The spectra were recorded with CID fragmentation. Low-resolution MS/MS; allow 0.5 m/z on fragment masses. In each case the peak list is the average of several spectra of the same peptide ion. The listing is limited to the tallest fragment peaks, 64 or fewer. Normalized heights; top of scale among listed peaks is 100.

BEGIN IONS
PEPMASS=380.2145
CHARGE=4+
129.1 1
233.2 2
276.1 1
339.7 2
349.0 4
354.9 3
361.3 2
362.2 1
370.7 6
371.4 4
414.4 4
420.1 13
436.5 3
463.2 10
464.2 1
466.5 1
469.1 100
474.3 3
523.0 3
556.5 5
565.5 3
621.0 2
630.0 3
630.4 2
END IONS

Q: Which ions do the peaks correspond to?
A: 474.3 = y4; 354.9 = y6^2+; 436.5 = y7^2+; 565.5 = y9^2+; 420.1 = y10^3+; 469.1 = y11^3+; 523.0 = b8^2+; 556.5 = y9-18^2+; 463.2 = y11-18^3+

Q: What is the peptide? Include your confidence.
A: {"IFKEEYPHLTLK": "secure"}